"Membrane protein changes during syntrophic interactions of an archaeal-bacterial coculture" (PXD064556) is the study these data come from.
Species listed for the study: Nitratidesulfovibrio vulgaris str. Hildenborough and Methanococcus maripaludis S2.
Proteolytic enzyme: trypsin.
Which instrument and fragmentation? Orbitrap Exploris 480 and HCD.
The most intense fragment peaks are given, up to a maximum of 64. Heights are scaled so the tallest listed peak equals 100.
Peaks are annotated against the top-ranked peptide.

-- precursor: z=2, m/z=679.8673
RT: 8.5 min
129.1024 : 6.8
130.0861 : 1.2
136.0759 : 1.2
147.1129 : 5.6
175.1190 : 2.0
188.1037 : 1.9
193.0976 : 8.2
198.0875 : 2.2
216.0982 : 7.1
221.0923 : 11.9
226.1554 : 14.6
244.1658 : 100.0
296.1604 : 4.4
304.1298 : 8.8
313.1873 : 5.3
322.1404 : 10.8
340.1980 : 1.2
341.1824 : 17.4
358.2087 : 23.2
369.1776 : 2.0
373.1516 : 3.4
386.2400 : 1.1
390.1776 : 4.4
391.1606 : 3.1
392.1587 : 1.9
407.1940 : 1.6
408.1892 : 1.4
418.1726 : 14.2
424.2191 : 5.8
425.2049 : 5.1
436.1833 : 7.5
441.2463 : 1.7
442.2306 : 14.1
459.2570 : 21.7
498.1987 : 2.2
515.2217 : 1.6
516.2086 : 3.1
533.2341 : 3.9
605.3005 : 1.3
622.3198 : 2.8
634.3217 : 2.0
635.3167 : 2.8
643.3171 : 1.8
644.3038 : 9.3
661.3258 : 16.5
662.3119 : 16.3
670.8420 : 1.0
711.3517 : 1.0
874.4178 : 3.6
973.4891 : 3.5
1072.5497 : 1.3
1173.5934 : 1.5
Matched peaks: {"175.12": "y1 +R", "711.35": "y6", "874.42": "y7 +Y", "973.49": "y8 +V", "1072.55": "y9 +V", "1173.59": "y10 +T", "386.24": "b4", "136.08": "imm. Y"}
Putative IDs:
- GKTVVYNGEHVR (90%)
Calculated monoisotopic mass: 1357.7102 Da; Precursor error: +7.2 ppm; Bond coverage: 6 of 11; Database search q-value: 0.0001